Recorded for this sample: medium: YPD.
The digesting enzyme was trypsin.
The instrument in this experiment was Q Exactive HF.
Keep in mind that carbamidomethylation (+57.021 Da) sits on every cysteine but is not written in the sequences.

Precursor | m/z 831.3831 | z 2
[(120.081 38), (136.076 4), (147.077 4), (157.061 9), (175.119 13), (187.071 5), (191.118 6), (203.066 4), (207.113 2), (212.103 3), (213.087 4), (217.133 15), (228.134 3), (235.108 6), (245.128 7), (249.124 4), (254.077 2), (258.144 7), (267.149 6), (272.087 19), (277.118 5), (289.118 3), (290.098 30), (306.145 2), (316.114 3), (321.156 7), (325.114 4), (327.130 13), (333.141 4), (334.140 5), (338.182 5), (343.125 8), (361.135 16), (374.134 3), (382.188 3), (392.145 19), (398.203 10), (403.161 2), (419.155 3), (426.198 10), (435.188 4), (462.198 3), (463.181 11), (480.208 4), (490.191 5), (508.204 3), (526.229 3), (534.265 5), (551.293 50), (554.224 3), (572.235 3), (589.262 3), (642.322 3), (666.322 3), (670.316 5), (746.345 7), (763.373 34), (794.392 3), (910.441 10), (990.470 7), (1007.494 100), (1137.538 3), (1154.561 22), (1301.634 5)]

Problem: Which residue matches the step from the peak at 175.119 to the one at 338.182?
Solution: The peaks are 163.063 apart, matching tyrosine (Y) with residue mass 163.063.

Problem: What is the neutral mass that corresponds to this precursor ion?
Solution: 1660.752 Da [(m/z − 1.00728) × 2].

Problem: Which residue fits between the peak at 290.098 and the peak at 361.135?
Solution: The difference is 71.037, which corresponds to alanine (A), residue mass 71.037.

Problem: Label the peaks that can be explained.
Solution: y1 +R 175.119; y2 +Y 338.182; y4 +NV 551.293; y5 +D 666.322; y6 +P 763.373; y7 +F 910.441; y8 +P 1007.494; y9 +F 1154.561; y10 +F 1301.634; b3 +SSD 290.098; b4 +A 361.135; b5 +F 508.204; y2-NH3 321.156; y4-NH3 534.265; y6-NH3 746.345; y8-NH3 990.470; y9-NH3 1137.538; b2-H2O 157.061; b3-H2O 272.087; b4-H2O 343.125; b5-H2O 490.191; a2 147.077; a4 333.141; a5 480.208; internal DA 187.071; internal SD 203.066; internal PD 213.087; internal FP-CO 217.133; internal FP 245.128; internal PDN 327.130; internal DAF 334.140; internal PDNV 426.198; internal PDNVY 589.262; internal PFPDNV 670.316; Imm-F 120.081; Imm-Y 136.076

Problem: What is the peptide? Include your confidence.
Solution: SSDAFFPFPDNVYR
Posterior probability: 99%
Alternative assignments: -

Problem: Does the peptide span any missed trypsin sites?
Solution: Count: 0.

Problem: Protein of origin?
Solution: Bifunctional purine biosynthesis protein ADE16 (ADE16, P54113), residues 536 to 549; the same sequence is also encoded elsewhere (other genes: 1).

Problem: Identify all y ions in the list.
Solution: y1, y2, y4, y5, y6, y7, y8, y9 and y10.